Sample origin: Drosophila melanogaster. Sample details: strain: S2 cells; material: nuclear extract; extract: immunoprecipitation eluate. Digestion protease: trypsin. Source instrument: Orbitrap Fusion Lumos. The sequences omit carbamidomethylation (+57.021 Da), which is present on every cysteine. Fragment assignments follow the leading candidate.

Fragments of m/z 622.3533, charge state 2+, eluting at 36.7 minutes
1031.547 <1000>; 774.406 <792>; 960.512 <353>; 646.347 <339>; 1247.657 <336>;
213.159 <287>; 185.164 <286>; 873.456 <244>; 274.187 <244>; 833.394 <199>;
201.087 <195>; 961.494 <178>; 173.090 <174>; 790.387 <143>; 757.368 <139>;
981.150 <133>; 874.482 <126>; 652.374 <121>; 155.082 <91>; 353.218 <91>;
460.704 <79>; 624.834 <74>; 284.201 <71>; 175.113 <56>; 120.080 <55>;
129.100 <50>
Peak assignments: 274.187 y2+, 646.347 y6+, 774.406 y7+, 960.512 y9+, 1031.547 y10+, 213.159 b2+, 284.201 b3+, 353.218 b4-H2O+, 185.164 a2+
Candidate sequences:
1. VLASVQGSLDVR (confidence 90%)
Chemical formula: C53H94N16O18; Precursor error: -0.9 ppm; Explained intensity: 59%; Bonds covered: 5 of 11; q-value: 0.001; Protein match: LD07988p (Dmel\CG8578, Q9VXN3); Residues: 237-248; Stretches of unproven order: V1-L2, S4-V5, G7-D10, V11-R12